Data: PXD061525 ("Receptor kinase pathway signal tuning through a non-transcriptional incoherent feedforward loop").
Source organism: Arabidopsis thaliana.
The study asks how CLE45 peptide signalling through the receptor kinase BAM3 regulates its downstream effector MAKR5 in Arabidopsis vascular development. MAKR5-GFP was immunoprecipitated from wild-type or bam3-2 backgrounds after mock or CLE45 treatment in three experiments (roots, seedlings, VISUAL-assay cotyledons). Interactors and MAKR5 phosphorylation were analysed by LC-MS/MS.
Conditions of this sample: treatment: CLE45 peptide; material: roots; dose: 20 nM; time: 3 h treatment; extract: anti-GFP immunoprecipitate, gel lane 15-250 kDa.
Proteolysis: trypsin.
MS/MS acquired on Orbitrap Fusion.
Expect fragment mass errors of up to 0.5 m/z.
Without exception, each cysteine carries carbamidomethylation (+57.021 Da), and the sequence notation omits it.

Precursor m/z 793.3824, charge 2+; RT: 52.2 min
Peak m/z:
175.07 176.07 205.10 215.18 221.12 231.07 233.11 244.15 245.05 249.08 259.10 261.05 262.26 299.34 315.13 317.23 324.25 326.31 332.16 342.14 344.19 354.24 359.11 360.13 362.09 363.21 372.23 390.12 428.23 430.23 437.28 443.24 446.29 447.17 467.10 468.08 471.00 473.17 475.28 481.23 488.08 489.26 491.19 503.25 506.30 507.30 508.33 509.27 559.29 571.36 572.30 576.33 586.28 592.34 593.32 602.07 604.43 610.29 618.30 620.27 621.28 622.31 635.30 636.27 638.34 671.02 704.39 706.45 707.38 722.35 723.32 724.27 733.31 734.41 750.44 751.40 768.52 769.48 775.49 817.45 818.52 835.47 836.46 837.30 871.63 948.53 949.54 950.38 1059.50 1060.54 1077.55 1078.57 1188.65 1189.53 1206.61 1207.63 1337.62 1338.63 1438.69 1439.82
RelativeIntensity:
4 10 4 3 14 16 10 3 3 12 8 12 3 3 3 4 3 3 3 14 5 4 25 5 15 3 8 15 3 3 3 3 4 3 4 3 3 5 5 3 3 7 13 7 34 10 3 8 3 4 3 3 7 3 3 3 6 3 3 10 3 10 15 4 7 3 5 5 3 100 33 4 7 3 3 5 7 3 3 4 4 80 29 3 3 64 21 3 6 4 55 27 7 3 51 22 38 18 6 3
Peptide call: FTMEELISEFPSR
ID confidence: 0.99
Close rivals: none close
Mods: none | Calculated monoisotopic mass: 1584.7494 Da | Precursor error: +0.5 ppm | Intensity explained: 77% | Bond coverage: 11 of 12 | Observed mass: 1584.750 Da
Annotation: 175.07 [y1], 221.12 [a2], 231.07 [b2-H2O], 244.15 [y2-H2O], 249.08 [b2], 342.14 [y3-NH3], 359.11 [y3], 360.13 [y3 M+1], 362.09 [b3-H2O], 363.21 [b3-H2O M+1], 481.23 [a4], 489.26 [y4-NH3], 491.19 [b4-H2O], 506.30 [y4], 507.30 [y4 M+1], 509.27 [b4], 610.29 [a5], 618.30 [y5-NH3], 620.27 [b5-H2O], 621.28 [b5-H2O M+1], 635.30 [y5], 636.27 [y5 M+1], 638.34 [b5], 704.39 [y6-H2O], 722.35 [y6], 723.32 [y6 M+1], 733.31 [b6-H2O], 734.41 [b6-H2O M+1], 751.40 [b6], 817.45 [y7-H2O], 835.47 [y7], 836.46 [y7 M+1], 948.53 [y8], 949.54 [y8 M+1], 1059.50 [y9-H2O], 1077.55 [y9], 1078.57 [y9 M+1], 1188.65 [y10-H2O], 1206.61 [y10], 1207.63 [y10 M+1], 1337.62 [y11], 1338.63 [y11 M+1], 1438.69 [y12], 1439.82 [y12 M+1]